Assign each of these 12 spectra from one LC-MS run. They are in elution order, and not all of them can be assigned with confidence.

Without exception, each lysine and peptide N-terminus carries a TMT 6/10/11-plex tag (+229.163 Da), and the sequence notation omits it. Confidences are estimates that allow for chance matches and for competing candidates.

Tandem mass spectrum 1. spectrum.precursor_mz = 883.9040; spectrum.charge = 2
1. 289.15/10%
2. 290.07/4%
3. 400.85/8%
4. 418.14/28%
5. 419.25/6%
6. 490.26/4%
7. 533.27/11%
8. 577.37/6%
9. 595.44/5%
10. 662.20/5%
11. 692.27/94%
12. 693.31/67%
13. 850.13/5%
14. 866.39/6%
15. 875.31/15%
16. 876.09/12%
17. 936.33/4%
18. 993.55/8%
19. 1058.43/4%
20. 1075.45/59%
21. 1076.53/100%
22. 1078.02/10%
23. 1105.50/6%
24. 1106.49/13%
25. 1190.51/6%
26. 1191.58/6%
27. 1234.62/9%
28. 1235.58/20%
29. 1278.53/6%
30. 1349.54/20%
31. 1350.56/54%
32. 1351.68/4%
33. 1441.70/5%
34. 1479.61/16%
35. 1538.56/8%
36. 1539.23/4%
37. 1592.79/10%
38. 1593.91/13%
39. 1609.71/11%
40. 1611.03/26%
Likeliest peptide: PYSDGEGGIEDENR
ID confidence: 99%
Could also be: n/a
Molecular formula: C70[13C]4H112N19[15N]O30; Error: -1.3 ppm; Measured neutral mass: 1765.793 Da
Interpreted peaks:
y2 289.15
y3 418.14
y4 533.27
y5 662.20
y10 1075.45
y11 1190.51
b2 490.26
b3 577.37
b4 692.27
b9 1105.50
b10 1234.62
b11 1349.54
b13 1592.79
y10-NH3 1058.43
y3 13C 419.25

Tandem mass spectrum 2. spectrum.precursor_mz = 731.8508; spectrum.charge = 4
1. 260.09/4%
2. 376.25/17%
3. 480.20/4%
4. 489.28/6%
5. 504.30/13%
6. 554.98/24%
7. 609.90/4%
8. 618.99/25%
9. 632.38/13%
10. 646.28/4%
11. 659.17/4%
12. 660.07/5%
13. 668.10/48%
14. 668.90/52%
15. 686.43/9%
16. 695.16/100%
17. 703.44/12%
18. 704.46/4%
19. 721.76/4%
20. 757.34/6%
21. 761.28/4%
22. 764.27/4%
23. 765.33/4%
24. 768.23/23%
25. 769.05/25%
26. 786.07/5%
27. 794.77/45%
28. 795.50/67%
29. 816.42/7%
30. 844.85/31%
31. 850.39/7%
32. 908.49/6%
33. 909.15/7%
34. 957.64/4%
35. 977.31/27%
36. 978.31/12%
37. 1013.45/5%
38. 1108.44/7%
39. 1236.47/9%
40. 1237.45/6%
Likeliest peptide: DDGEDSEMQVEAPSDSSVIAQQK isolated at M+1
ID confidence: 99%
Could also be: n/a
Molecular formula: C114[13C]8H197N29[15N]2O49S; Measured neutral mass: 2923.374 Da (M+1 peak)
Interpreted peaks:
y1 376.25
y2 504.30
y3 632.38
y4 703.44
y5 816.42
y11++ 695.16
y13++ 794.77
y14++ 844.85
y15++ 908.49
b4 646.28
b5 761.28
b7 977.31
b8 1108.44
b8++ 554.98
b9 1236.47
b9++ 618.99
b12++ 768.23
y13-H2O++ 786.07
a3 489.28
y4 13C 704.46
b7 13C 978.31
b9 13C 1237.45

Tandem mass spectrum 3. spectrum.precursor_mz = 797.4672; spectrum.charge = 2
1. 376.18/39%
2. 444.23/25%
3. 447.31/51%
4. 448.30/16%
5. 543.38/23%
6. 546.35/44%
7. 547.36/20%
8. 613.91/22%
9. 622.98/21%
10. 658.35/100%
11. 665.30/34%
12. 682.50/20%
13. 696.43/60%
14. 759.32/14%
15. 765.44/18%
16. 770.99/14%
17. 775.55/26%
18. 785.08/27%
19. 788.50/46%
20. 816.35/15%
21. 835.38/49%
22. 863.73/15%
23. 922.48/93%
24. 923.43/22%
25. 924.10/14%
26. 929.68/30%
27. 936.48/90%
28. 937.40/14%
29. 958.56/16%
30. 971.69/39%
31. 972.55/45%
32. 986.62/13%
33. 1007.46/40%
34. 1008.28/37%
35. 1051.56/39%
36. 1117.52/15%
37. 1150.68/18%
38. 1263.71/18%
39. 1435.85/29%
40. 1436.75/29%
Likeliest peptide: TIVDTGIGMTK
ID confidence: 50%
Could also be: TLVDTGIGMTK - 50%
Measured neutral mass: 1592.920 Da
Interpreted peaks (best match):
y1 376.18
y4 665.30
y6 835.38
y7 936.48
y8 1051.56
y9 1150.68
y10 1263.71
b2 444.23
b3 543.38
b4 658.35
b5 759.32
b6 816.35
b8 986.62
b9 1117.52
a8 958.56
parent-H2O++ 788.50
y7 13C 937.40

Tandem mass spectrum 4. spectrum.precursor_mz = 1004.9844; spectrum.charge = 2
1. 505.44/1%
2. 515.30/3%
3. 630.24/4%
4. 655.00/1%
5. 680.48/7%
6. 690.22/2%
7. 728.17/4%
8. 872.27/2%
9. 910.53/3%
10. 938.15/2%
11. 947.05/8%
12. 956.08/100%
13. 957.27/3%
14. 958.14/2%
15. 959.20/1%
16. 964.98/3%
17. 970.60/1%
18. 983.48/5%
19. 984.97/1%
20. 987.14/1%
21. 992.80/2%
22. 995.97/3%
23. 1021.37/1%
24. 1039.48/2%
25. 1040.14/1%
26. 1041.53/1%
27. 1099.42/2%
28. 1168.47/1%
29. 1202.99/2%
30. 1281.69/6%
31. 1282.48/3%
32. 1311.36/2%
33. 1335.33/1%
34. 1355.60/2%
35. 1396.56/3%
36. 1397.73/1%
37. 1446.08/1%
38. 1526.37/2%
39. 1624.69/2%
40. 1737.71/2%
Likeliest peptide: SES(ph)DLEETEPVVIPR
ID confidence: 55%
Could also be: S(ph)ESDLEETEPVVIPR - 40%
Measured neutral mass: 2007.954 Da
Interpreted peaks (best match):
y6 680.48
y8 910.53
y9 1039.48
y11 1281.69
y12 1396.56
b4 728.17
b7 1099.42
b12 1624.69
b3-H3PO4 515.30
b4-H3PO4 630.24
b6-H3PO4 872.27
parent-H3PO4++ 956.08
parent-H2O++ 995.97
y12 13C 1397.73

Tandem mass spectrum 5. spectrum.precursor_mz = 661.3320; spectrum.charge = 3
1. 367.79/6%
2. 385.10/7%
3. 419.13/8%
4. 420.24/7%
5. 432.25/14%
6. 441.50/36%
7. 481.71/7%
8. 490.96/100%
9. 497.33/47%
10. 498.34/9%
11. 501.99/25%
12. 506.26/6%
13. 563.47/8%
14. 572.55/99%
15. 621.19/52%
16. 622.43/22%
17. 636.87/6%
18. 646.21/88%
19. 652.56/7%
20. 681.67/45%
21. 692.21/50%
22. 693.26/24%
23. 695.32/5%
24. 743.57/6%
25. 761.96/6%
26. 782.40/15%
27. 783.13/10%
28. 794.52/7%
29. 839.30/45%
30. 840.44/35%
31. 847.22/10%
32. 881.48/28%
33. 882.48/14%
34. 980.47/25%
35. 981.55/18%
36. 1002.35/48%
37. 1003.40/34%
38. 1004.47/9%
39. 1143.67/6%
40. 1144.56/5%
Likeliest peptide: APVPTGEVYFADSFD(-h2o)R
ID confidence: 75%
Could also be: APVPTGEVYFADS(-h2o)FDR - 10%
Measured neutral mass: 1980.974 Da
Interpreted peaks (best match):
y3 419.13
y4 506.26
y5 621.19
y6 692.21
y7 839.30
y8 1002.35
y8++ 501.99
y13++ 743.57
b3 497.33
b5 695.32
b7 881.48
b8 980.47
b8++ 490.96
b9 1143.67
b9++ 572.55
b10++ 646.21
b11++ 681.67
b13++ 782.40
b8-H2O++ 481.71
b9-H2O++ 563.47
b10-H2O++ 636.87
b3 13C 498.34
y6 13C 693.26
b7 13C 882.48
b8 13C 981.55
y8 13C 1003.40
b9 13C 1144.56

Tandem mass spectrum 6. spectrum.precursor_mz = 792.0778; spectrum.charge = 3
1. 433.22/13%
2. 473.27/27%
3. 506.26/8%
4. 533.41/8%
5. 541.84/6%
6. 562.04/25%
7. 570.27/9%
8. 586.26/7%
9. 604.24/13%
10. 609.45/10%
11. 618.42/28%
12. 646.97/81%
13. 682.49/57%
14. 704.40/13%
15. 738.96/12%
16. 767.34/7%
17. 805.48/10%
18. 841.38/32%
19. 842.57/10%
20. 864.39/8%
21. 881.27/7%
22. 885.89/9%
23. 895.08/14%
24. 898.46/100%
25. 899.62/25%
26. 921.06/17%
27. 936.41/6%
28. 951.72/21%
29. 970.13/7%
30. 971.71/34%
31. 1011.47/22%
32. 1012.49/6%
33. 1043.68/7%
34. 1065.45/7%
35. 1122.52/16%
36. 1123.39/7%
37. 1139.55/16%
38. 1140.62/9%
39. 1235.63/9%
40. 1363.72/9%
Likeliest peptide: FGQAATMEGIGAIGGT(-h2o)PPAFNR
ID confidence: 85%
Could also be: n/a
Molecular formula: C103[13C]4H165N28[15N]O30S; Error: +0.6 ppm; Measured neutral mass: 2373.212 Da
Interpreted peaks:
y5 604.24
y8 841.38
y9 898.46
y10 1011.47
y10++ 506.26
y11++ 541.84
y12 1139.55
y12++ 570.27
b5 704.40
b6 805.48
b7 936.41
b8 1065.45
b9 1122.52
b10 1235.63
b11++ 646.97
b12 1363.72
b12++ 682.49
b13++ 738.96
b17++ 885.89
b19++ 970.13
b20++ 1043.68
y5-H2O 586.26
y8 13C 842.57
y9 13C 899.62
y10 13C 1012.49
b9 13C 1123.39
y12 13C 1140.62

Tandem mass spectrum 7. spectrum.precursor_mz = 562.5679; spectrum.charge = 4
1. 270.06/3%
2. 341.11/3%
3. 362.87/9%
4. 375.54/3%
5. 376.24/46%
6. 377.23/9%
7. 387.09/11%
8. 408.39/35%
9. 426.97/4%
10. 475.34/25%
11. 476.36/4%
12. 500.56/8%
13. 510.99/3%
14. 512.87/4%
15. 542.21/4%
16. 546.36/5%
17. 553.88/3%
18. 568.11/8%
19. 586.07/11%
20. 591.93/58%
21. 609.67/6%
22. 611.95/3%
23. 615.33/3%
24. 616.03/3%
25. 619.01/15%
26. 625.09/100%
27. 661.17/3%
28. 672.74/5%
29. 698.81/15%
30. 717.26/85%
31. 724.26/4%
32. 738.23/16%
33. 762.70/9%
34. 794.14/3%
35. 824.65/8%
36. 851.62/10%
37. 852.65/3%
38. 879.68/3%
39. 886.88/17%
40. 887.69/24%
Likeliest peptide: not identified
Measured neutral mass: 2246.242 Da

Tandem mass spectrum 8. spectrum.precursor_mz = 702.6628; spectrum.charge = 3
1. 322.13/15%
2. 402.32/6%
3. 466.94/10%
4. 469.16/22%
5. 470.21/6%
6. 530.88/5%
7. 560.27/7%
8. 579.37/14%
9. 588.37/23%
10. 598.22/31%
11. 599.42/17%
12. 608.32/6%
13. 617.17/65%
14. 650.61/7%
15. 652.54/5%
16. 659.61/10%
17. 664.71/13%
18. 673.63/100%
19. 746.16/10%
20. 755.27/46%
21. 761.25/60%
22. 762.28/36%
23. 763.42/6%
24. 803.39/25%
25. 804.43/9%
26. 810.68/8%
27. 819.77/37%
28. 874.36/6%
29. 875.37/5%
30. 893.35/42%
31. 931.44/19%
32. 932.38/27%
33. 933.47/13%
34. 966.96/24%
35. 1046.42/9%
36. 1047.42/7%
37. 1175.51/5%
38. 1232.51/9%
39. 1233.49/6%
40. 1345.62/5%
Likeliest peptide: NSEGWEQN(deam)GLYEFFR
ID confidence: 98%
Could also be: n/a
Molecular formula: C93[13C]4H133N22[15N]O30; Error: -1.3 ppm; Measured neutral mass: 2104.967 Da
Interpreted peaks:
y2 322.13
y3 469.16
y4 598.22
y5 761.25
y6 874.36
y7 931.44
y8 1046.42
y10++ 652.54
b3 560.27
b5 803.39
b5++ 402.32
b6 932.38
b7++ 530.88
b8 1175.51
b8++ 588.37
b9 1232.51
b10 1345.62
b10++ 673.63
b11++ 755.27
b12++ 819.77
b13++ 893.35
b8-H2O++ or y9-NH3++ 579.37
b4 or b9++ 617.17
b10-H2O++ or b10-NH3++ 664.71
y3 13C 470.21
y5 13C 762.28
b5 13C 804.43
b6 13C 933.47
y8 13C 1047.42
b9 13C 1233.49

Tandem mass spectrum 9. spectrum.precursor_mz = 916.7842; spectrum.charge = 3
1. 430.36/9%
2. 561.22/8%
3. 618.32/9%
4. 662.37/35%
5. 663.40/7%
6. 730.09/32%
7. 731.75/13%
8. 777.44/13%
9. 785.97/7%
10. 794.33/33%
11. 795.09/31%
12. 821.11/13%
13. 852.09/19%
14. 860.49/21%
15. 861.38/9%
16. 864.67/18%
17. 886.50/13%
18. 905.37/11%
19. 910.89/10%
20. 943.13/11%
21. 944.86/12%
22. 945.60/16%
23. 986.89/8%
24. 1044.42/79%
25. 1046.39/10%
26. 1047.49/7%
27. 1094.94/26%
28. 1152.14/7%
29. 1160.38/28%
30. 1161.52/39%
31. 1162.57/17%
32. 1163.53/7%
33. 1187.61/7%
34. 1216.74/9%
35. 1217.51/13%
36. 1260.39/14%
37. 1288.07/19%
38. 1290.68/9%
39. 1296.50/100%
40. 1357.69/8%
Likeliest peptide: unidentified
Measured neutral mass: 2747.331 Da

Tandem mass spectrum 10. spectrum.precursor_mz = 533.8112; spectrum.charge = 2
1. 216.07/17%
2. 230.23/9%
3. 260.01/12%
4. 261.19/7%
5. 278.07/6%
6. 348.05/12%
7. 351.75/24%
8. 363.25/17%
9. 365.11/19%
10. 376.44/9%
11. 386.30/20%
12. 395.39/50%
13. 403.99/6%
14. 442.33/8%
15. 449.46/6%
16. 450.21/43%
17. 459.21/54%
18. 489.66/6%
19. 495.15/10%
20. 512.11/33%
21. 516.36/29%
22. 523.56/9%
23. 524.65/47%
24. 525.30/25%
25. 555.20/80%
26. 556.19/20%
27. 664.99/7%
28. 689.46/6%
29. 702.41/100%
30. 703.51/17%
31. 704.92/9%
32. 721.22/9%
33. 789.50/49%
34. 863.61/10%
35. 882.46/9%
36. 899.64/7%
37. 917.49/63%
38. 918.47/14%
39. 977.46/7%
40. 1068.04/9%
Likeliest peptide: VLIFSQM
ID confidence: 95%
Could also be: n/a
Molecular formula: C47[13C]4H84N9[15N]O12S; Error: -1.6 ppm; Measured neutral mass: 1065.608 Da
Interpreted peaks:
y2 278.07
y3 365.11
y4 512.11
b2 442.33
b3 555.20
b4 702.41
b5 789.50
b6 917.49
y2-H2O 260.01
y3-NH3 348.05
y4-NH3 495.15
y6-NH3 721.22
b6-H2O 899.64
parent-H2O++ 524.65
b3 13C 556.19
b4 13C 703.51
b6 13C 918.47

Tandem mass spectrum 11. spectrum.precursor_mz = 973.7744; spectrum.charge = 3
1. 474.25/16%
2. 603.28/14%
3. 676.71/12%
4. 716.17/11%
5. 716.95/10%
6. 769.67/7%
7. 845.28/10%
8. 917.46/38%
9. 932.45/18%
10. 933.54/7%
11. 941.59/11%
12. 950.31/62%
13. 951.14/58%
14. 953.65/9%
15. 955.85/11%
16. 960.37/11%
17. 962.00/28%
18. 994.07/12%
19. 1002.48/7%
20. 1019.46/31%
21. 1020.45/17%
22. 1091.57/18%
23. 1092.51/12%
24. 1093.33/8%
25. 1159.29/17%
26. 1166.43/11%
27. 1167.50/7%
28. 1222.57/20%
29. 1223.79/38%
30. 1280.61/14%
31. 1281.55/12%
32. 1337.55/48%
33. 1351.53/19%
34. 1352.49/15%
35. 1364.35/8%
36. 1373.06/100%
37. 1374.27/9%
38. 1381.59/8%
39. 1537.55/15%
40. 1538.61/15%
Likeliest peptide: TLEEEEMMEGETNFSSEIEDLAR isolated at M+1
ID confidence: 95%
Could also be: n/a
Molecular formula: C118[13C]4H193N28[15N]O49S2; Measured neutral mass: 2918.301 Da (M+1 peak)
Interpreted peaks:
y4 474.25
y5 603.28
y7 845.28
y8 932.45
y9 1019.46
y10 1166.43
y11 1280.61
y12 1381.59
b6 960.37
b7 1091.57
b8 1222.57
b9 1351.53
b11 1537.55
b11++ 769.67
b14++ 950.31
b15++ 994.07
b21++ 1337.55
b22++ 1373.06
y9-NH3 1002.48
b14-H2O++ 941.59
b22-NH3++ 1364.35
y8 13C 933.54
y9 13C 1020.45
b7 13C 1092.51
y10 13C 1167.50
y11 13C 1281.55
b9 13C 1352.49
b11 13C 1538.61

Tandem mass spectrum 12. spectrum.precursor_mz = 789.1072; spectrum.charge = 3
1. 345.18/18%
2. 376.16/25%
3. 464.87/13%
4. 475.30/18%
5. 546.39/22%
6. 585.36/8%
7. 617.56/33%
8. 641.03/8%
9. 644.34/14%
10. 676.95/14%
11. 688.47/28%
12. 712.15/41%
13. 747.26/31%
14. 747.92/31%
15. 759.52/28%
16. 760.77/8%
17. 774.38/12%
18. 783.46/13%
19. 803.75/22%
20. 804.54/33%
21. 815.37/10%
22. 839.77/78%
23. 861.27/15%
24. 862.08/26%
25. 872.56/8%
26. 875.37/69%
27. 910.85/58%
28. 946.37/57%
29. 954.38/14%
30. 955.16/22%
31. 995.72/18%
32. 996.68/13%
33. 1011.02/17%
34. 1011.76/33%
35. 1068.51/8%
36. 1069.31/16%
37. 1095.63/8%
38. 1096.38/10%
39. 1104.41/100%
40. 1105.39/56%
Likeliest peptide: no peptide assigned
Measured neutral mass: 2364.300 Da

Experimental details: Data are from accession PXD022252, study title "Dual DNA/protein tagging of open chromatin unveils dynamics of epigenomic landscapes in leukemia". The sample material stems from Homo sapiens. Recorded for this sample: material: nuclear lysate; extract: streptavidin enrichment of biotin-tagged chromatin proteins. The digest was prepared with trypsin. Fragmentation: CID; instrument: LTQ Orbitrap. Expect fragment mass errors of up to 0.5 m/z.